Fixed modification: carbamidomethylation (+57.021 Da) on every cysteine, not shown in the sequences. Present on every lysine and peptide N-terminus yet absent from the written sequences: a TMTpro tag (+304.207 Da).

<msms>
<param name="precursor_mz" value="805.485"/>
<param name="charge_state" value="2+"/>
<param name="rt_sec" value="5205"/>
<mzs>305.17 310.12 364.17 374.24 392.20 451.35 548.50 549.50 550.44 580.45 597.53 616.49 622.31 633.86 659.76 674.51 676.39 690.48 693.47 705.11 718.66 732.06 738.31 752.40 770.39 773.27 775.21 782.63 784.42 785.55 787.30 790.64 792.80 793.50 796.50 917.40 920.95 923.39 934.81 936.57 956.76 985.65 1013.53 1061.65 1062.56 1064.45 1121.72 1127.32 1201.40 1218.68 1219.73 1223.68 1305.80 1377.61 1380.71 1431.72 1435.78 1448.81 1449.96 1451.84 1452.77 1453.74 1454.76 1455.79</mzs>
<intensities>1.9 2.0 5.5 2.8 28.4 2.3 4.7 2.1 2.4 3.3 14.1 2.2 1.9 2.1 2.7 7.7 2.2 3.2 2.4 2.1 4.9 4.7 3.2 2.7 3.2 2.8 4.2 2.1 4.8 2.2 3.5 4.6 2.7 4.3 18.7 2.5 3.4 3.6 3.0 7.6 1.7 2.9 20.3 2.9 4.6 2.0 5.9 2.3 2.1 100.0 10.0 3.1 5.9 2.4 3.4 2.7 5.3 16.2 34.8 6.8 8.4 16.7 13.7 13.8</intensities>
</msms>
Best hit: SPGQEPIPIVLR
Confidence: 0.99
PTMs: only the fixed ones
Monoisotopic mass: 1608.9524 Da
Matched intensity: 49%
Cleavages seen: 6 of 11
Source protein: ARHGAP1 (ARHGAP1, A0A2X0SSA9)
Annotation:
ion	m/z
a1	364.17
b1	392.20
y5-NH3	580.45
y5	597.53
y6-NH3	693.47
precursor-H2O(2+)	796.50
y8	936.57
b7	1013.53
y10	1121.72
y11	1218.68
y11 iso1	1219.73
b9	1223.68
b10-NH3	1305.80
b11	1435.78

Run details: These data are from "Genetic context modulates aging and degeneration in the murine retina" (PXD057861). Sample: Mus musculus. Half retinas extracted in methanol:acetonitrile:water, protein pellets resolubilized, reduced, alkylated, trypsin digested, C18 cleaned, TMTpro 16-plex labelled with pooled carrier; nanoLC 180 min on Orbitrap Eclipse with FAIMS, SPS MS3 real-time search, positive mode. The sample: material: retina; mixed conditions: nine mouse strains at 4, 12 and 18 months, both sexes, plus pooled carrier channel. The digestion used trypsin. Spectra from Orbitrap Eclipse, fragmentation method CID. Low-resolution MS/MS; allow 0.5 m/z on fragment masses.